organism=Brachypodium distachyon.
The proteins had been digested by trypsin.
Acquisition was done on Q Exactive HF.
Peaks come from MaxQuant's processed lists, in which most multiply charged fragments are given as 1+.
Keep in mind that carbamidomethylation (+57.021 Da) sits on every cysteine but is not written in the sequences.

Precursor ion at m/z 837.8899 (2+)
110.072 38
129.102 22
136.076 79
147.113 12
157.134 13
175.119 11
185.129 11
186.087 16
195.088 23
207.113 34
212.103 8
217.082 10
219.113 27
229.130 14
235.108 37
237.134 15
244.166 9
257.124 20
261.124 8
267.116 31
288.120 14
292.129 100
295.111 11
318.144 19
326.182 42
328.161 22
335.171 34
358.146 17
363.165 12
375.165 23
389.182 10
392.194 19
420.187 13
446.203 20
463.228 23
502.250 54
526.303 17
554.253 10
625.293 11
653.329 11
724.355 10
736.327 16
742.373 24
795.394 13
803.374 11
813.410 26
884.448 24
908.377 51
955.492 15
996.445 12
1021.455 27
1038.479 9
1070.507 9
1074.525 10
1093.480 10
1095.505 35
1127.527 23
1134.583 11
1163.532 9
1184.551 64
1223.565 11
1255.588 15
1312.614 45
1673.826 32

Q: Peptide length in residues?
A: 19 amino acid residues.

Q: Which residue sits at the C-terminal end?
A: Alanine, symbol A.

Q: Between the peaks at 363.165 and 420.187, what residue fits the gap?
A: Gap 57.022: glycine (G), residue mass 57.021.

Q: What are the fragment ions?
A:
326.182,y3 +HVA
526.303,y5 +SL
742.373,y7 +SE
813.410,y8 +A
884.448,y9 +A
955.492,y10 +A
1070.507,y11 +D
1127.527,y12 +G
1184.551,y13 +G
1255.588,y14 +A
1312.614,y15 +G
235.108,b2 +YA
292.129,b3 +G
363.165,b4 +A
420.187,b5 +G
724.355,y7-H2O
795.394,y8-H2O
207.113,a2
335.171,a4
392.194,a5
186.087,internal GAG
217.082,internal SE
237.134,internal HV
257.124,internal AGAG
288.120,internal ASE
110.072,imm(H)
136.076,imm(Y)

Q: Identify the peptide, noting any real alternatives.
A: YAGAGAGGDAAASESLHVA (confident, 99%)